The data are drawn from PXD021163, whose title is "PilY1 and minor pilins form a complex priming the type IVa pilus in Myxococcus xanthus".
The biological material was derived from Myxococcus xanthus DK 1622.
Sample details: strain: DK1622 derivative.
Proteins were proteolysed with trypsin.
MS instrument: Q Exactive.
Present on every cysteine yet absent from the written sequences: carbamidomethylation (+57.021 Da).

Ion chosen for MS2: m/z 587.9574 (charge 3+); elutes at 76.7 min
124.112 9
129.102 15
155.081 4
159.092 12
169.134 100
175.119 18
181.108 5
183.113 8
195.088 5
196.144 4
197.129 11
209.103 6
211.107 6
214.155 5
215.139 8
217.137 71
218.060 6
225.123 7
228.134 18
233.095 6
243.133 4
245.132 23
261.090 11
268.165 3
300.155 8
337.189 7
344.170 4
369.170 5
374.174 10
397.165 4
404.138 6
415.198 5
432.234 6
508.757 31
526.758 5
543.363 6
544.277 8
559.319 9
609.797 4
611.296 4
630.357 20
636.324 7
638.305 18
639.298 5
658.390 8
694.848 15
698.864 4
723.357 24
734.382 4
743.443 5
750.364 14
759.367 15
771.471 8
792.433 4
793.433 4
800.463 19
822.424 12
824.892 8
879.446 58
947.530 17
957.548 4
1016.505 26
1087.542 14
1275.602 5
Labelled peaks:
  159.092 immonium W
  175.119 y1
  181.108 internal AH-CO
  195.088 internal HG
  209.103 internal AH
  215.139 internal EL-CO
  217.137 a2
  225.123 internal EL-H2O
  233.095 internal ME-CO
  243.133 internal EL
  245.132 b2
  261.090 internal ME
  300.155 internal ELG
  344.170 y2-NH3
  374.174 b3
  397.165 internal GMAH
  432.234 y3
  508.757 y9(2+)
  544.277 b5
  609.797 y11(2+)
  636.324 y5
  638.305 y12(2+)
  694.848 y13(2+)
  723.357 y6
  750.364 y14-H2O(2+)
  759.367 y14(2+)
  822.424 y7
  824.892 y15(2+)
  879.446 y8
  1016.505 y9
  1087.542 y10
  1275.602 y12
Call: LMELGMAHGVSGFAWR
Match confidence: 0.99
Formula: C79H120N22O20S2
Precursor mass error: +0.7 ppm
Bond coverage: 13 of 15
Taxon: Myxococcus xanthus
Observed mass: 1760.850 Da